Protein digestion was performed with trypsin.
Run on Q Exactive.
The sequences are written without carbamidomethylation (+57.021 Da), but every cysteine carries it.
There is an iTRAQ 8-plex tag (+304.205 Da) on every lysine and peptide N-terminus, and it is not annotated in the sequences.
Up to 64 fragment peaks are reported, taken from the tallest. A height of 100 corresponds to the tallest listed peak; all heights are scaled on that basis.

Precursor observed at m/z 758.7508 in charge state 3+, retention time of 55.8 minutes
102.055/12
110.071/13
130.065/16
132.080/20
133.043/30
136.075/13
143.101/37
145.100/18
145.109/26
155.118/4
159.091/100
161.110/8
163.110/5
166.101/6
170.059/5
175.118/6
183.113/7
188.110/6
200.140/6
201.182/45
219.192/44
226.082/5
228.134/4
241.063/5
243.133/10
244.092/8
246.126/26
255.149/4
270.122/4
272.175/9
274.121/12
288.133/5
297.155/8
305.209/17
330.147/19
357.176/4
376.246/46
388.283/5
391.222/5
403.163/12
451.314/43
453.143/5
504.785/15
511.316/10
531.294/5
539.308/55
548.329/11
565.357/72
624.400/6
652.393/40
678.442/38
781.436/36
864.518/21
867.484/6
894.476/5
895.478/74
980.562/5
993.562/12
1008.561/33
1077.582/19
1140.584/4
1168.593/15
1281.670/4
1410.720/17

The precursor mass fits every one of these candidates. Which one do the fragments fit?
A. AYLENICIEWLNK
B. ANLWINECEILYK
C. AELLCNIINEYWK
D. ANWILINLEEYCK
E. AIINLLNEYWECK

A
Ion types: b and y; matched: 14 for A, 2 for B, 2 for C, 2 for D and 2 for E.

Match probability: 99%
Ions assigned: 102.055 -> Imm-E, 133.043 -> Imm-C(cam), 136.075 -> Imm-Y, 159.091 -> Imm-W, 200.140 -> NI-CO internal, 226.082 -> EN-H2O internal, 228.134 -> NI internal, 243.133 -> LE internal, 244.092 -> EN internal, 246.126 -> IC-CO internal, 274.121 -> IC internal, 305.209 -> tag ion, 357.176 -> LEN internal, 376.246 -> b1, 403.163 -> CIE internal, 451.314 -> y1, 511.316 -> a2, 539.308 -> b2, 548.329 -> y2-NH3, 565.357 -> y2, 624.400 -> a3, 652.393 -> b3, 678.442 -> y3, 781.436 -> b4, 864.518 -> y4, 867.484 -> a5, 895.478 -> b5, 980.562 -> a6, 993.562 -> y5, 1008.561 -> b6, 1168.593 -> b7, 1281.670 -> b8, 1410.720 -> b9